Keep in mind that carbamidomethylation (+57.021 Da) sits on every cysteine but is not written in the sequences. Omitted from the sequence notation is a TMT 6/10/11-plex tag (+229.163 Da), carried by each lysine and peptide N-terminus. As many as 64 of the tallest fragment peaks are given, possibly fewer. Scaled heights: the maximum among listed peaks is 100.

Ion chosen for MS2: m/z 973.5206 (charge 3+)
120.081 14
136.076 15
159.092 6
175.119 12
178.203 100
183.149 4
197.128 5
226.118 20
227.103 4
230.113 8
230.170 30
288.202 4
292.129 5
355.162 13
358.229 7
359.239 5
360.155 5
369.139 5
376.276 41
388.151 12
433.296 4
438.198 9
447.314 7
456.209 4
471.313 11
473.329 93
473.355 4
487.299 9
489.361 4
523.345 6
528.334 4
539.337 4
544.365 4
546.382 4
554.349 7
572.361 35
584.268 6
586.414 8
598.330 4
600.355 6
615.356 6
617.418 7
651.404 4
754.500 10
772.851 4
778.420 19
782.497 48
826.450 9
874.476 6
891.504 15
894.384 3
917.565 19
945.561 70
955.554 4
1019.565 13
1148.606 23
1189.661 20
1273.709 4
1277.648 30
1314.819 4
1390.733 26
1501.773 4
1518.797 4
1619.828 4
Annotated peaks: immonium Y (136.076); y1 (175.119); int(PQ) (226.118); int(TQ) (230.113); whole tag (230.170); y2 (288.202); int(YQ) (292.129); int(PQE) (355.162); b1 (358.229); y3 (359.239); int(PQET) (456.209); b2 (471.313); y4 (487.299); a3 (544.365); b3-H2O (554.349); b3 (572.361); int(PQETQ) (584.268); y5-NH3 (598.330); y5 (615.356); b4-H2O (651.404); a5 (754.500); y6 (778.420); b5 (782.497); y7-NH3 (874.476); y7 (891.504); a6 (917.565); b6 (945.561); y8 (1019.565); y9 (1148.606); y10 (1277.648); y11 (1390.733); y12-NH3 (1501.773); y12 (1518.797); y13 (1619.828)
Proposed sequence: QLTPLYPQETQLEEQLYQQALR
P(correct): 0.99
Other contenders: none close
PTMs: only the fixed ones
Molecular formula: C128[13C]4H209N32[15N]O41
Precursor mass error: +0.4 ppm
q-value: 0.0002
Protein's organism: Mus musculus

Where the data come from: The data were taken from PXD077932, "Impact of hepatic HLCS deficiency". Derived from Mus musculus. For digestion, trypsin was used. MS/MS on Orbitrap Fusion Lumos, fragmentation by HCD.